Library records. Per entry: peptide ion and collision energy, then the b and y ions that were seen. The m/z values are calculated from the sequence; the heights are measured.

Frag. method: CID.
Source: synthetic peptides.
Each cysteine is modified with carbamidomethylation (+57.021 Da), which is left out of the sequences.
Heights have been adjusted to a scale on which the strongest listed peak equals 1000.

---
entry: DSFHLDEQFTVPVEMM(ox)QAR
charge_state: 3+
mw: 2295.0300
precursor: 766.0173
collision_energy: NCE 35
mass_to_charge: [244.100,246.156,261.129,350.135,358.156,374.215,391.170,486.707,487.194,489.231,521.250,538.765,560.241,589.289,600.278,610.765,652.291,660.299,708.825,715.305,726.852,758.359,781.333,791.374,822.881,844.347,848.887,880.402,888.401,905.429,972.406,977.454,1047.493,1061.466,1076.523,1119.474,1177.570,1220.522,1319.590,1324.639,1416.643,1515.711]
rel_int: [17,12,4,2,6,20,12,13,14,601,36,50,110,28,25,81,222,249,26,27,21,21,87,11,19,16,7,47,39,18,47,1000,1,66,20,23,13,31,161,5,2,4]
label: ["b4^2","y2","y4^2","b3","b6^2","y3","y6^2","b8^2","b4","y8^2","y4","y9^2","b9^2","y10^2","b5","b10^2","y5","b11^2","b12^2","b6","y12^2","b13^2","y6","y13^2","b14^2","b7","y14^2","y7","b15^2","y15^2","b8","y8","y17^2","b18^2","y9","b9","y10","b10","b11","y11","b12","b13"]

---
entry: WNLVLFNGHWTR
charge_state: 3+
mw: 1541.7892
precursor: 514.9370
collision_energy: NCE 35
mass_to_charge: [175.119,231.627,276.167,300.156,301.130,328.667,385.688,414.214,459.222,462.246,515.765,541.283,565.299,599.305,621.841,626.366,634.322,656.326,678.862,684.846,770.369,773.434,887.477,917.438,944.499,1030.522]
rel_int: [33,4,27,23,180,34,82,128,225,82,70,49,768,50,1000,30,24,91,262,27,59,10,8,9,2,4]
label: ["y1","y3^2","y2","y4^2","b2","y5^2","y6^2","b3","y7^2","y3","y8^2","b9^2","y9^2","y4","y10^2","b5","b10^2","y5","y11^2","b11^2","y6","b6","b7","y7","b8","y8"]

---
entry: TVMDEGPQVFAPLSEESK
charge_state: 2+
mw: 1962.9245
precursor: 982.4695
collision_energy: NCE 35
mass_to_charge: [332.164,363.187,447.191,492.230,504.256,576.233,579.262,617.819,633.255,666.346,692.346,694.856,730.308,759.378,789.399,816.891,858.366,860.436,882.411,931.946,957.435,1007.504,1104.503,1106.573,1175.540,1234.631,1272.593,1331.684,1385.677,1388.706,1472.709,1517.748,1601.752,1632.775,1730.794,1763.816,1817.826]
rel_int: [4,14,14,28,1,41,85,7,39,23,24,19,6,20,1000,97,47,655,319,11,335,860,235,150,339,16,9,272,55,316,24,51,29,35,20,11,11]
label: ["b3","y3","b4","y4","y9^2","b5","y5","y11^2","b6","y12^2","y6","y13^2","b7","y14^2","y7","y15^2","b8","y8","y16^2","y17^2","b9","y9","b10","y10","b11","y11","b12","y12","b13","y13","b14","y14","b15","y15","b16","y16","b17"]

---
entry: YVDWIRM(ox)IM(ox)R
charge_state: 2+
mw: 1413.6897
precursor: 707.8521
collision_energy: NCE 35
mass_to_charge: [263.139,322.154,369.691,378.166,417.219,426.233,435.238,519.273,547.279,564.245,576.786,582.274,626.320,677.329,833.430,851.459,980.466,1037.538,1093.550,1152.565,1240.585]
rel_int: [52,14,4,54,9,7,32,1000,44,65,115,32,85,439,51,6,42,10,67,5,144]
label: ["b2","y2","y5^2","b3","b6^2","y6^2","y3","y7^2","b8^2","b4","y8^2","y4","y9^2","b5","b6","y6","b7","y7","b8","y8","b9"]

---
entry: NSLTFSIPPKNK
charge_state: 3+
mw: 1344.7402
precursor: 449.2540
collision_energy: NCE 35
mass_to_charge: [131.081,147.113,195.129,202.082,261.156,292.182,315.166,348.724,389.251,392.240,416.214,465.774,486.303,516.298,543.303,563.282,572.840,583.356,600.325,616.356,650.314,696.440,763.398,783.472,860.451,930.541,1085.599]
rel_int: [1,53,8,64,28,143,109,24,51,117,86,147,64,613,133,45,1000,106,259,320,28,17,7,16,1,2,2]
label: ["y2^2","y1","y3^2","b2","y2","y5^2","b3","y6^2","y3","y7^2","b4","y8^2","y4","y9^2","b10^2","b5","y10^2","y5","b11^2","y11^2","b6","y6","b7","y7","b8","y8","b10"]

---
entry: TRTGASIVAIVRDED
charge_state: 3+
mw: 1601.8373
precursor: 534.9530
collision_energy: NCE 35
mass_to_charge: [244.135,258.156,263.087,317.146,344.193,359.204,373.688,378.114,393.727,409.206,416.225,429.246,458.740,485.788,487.262,515.282,574.294,594.317,613.372,633.284,670.886,673.352,687.378,735.407,746.368,751.402,786.447,817.405,857.484,916.473,970.568]
rel_int: [6,14,9,10,60,14,76,71,316,127,30,322,117,635,64,67,45,12,379,412,124,29,139,1000,253,9,115,175,103,12,37]
label: ["b5^2","b2","y2","y5^2","b7^2","b3","y6^2","y3","b8^2","y7^2","b4","b9^2","y8^2","b10^2","b5","y9^2","b6","y11^2","b12^2","y5","b13^2","y13^2","b7","b14^2","y6","y14^2","b8","y7","b9","y8","b10"]

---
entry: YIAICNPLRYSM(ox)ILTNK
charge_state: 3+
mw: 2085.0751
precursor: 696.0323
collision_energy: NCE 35
mass_to_charge: [261.156,277.155,348.192,362.203,368.207,461.276,475.287,493.255,551.297,571.305,588.372,621.307,676.345,676.374,733.395,735.349,735.407,749.863,806.405,813.411,822.439,832.402,862.947,869.953,905.471,913.471,945.486,962.013,970.492,985.502,1101.587,1264.651,1611.802]
rel_int: [9,54,34,11,1,13,7,2,9,8,12,12,25,25,27,13,13,13,29,158,5,8,10,113,1000,8,6,9,8,8,1,2,1]
label: ["y2","b2","b3","y3","y6^2","b4","y4","y8^2","b9^2","y9^2","y5","b5","b11^2","y11^2","y12^2","b6","y6","b12^2","b13^2","y13^2","y7","b7","b14^2","y14^2","y15^2","b15^2","b8","y16^2","b16^2","y8","b9","b10","b13"]

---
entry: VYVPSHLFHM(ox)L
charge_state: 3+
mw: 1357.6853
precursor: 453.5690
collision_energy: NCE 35
mass_to_charge: [132.102,263.139,279.137,282.136,338.678,342.179,362.207,398.721,407.207,416.196,472.255,499.250,540.785,546.292,548.784,563.265,614.303,630.316,676.349,683.351,796.435,813.408,900.440,997.492]
rel_int: [4,240,11,1,3,12,66,8,9,18,8,570,9,2,1000,15,10,211,15,3,1,2,2,4]
label: ["y1","b2","y2","y4^2","y5^2","b6^2","b3","b7^2","y6^2","y3","b8^2","y8^2","b9^2","b5","y9^2","y4","b10^2","y10^2","y5","b6","b7","y6","y7","y8"]